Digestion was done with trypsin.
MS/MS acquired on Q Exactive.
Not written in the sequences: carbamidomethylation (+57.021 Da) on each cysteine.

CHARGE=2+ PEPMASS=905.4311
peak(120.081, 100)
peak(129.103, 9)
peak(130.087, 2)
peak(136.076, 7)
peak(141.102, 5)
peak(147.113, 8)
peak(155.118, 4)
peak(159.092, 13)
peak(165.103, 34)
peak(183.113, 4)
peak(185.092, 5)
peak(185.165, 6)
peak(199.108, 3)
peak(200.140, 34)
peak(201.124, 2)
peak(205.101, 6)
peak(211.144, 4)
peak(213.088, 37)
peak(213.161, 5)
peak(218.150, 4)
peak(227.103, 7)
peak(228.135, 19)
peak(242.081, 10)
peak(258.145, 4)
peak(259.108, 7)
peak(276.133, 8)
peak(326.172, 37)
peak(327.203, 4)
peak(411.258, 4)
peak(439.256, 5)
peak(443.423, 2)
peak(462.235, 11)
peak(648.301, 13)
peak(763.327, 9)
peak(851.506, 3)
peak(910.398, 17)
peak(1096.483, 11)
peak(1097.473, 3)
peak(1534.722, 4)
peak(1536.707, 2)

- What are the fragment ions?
  120.081 (immonium F), 213.088 (int(PD)), 326.172 (int(PDL)), 910.398 (y7), 159.092 (immonium W), 648.301 (y5), 1096.483 (y8), 462.235 (y3), 129.103 (y1-H2O), 763.327 (y6), 147.113 (y1), 276.133 (b2), 259.108 (b2-NH3), 439.256 (int(PDLL)), 185.092 (int(PD-CO)), 1534.722 (b12), 258.145 (y2-H2O), 130.087 (y1-NH3)

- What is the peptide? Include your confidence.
  FQPDLLWFDGEWEK (99%)

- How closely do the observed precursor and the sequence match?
  The theoretical m/z is 905.4278, which gives an error of +3.7 ppm.

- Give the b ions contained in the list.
  b2 and b12.

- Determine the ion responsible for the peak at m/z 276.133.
  The ion at m/z 276.133 is b2, corresponding to the first 2 residues (FQ), charge 1+.